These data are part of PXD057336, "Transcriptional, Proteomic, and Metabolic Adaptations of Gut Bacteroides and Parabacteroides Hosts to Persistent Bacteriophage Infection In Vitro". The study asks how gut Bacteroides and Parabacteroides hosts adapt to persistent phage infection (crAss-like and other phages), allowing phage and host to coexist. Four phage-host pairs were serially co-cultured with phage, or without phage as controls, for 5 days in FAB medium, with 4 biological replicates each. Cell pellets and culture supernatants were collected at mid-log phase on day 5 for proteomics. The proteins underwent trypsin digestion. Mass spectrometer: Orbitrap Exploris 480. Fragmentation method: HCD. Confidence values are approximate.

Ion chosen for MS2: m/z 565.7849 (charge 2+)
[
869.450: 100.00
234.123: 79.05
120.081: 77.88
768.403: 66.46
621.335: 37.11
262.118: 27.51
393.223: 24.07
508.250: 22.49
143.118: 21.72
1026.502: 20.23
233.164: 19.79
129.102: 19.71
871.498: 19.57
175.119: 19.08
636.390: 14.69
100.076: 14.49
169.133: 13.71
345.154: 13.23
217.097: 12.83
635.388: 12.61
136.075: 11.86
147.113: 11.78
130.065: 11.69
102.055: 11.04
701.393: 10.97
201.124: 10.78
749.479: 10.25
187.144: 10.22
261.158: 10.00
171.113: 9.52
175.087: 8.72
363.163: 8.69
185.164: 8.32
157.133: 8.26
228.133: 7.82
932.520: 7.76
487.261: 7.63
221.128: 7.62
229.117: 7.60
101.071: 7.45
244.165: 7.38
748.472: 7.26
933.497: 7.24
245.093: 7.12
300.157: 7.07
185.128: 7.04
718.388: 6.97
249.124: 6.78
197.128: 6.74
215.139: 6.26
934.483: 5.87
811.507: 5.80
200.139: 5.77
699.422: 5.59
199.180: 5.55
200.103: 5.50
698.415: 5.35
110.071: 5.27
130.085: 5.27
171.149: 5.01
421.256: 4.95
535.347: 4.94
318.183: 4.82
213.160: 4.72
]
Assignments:
| m/z | ion |
|---|---|
| 175.119 | y1 |
| 393.223 | y3 |
| 508.250 | y4 |
| 621.335 | y5 |
| 768.403 | y6 |
| 869.450 | y7 |
| 262.118 | b2 |
| 363.163 | b3 |
| 245.093 | b2-NH3 |
| 345.154 | b3-H2O |
| 234.123 | a2 |
| 201.124 | internal LD-CO |
| 221.128 | internal FT-CO |
| 229.117 | internal LD |
| 233.164 | internal FL-CO |
| 249.124 | internal FT |
| 261.158 | internal FL |
| 120.081 | immonium F |
Hits: {"NFTFLDFAR": 0.99}
PTMs: none
Chemical formula: C54H75N13O14
Theoretical neutral mass: 1129.5556 Da
Precursor mass error: -0.4 ppm
From protein: Tyrosine--tRNA ligase (tyrS, A0A414KYQ1)
Organism: Bacteroides intestinalis
Order not fixed by the main ion series: N1-F2, F7-A8